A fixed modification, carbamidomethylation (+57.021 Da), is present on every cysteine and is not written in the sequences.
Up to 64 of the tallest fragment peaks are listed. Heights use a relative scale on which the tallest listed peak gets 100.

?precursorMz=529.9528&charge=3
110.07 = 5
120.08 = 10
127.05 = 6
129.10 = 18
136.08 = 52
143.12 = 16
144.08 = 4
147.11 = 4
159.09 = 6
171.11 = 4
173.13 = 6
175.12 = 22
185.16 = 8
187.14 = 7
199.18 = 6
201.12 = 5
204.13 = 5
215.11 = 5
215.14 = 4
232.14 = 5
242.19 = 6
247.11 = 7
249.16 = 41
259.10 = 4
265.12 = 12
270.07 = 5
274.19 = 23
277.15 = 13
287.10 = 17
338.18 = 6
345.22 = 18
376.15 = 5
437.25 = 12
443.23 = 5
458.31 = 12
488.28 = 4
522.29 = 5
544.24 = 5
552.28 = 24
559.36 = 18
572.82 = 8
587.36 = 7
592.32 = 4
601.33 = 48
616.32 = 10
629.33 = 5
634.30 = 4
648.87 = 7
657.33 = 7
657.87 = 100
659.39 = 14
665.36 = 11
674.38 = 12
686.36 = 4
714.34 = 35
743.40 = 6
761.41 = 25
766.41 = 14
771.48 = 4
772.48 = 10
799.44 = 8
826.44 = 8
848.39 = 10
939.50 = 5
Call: no confident match
Observed mass: 1586.837 Da

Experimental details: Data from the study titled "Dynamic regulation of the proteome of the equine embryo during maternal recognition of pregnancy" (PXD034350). Organism(s): Equus caballus. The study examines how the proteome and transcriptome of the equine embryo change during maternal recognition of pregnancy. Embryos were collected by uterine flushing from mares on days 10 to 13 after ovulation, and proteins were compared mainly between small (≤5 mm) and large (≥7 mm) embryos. Sample conditions: material: embryo (conceptus). Proteins were digested with trypsin. For these measurements the instrument was Q Exactive HF and fragmentation was done by HCD.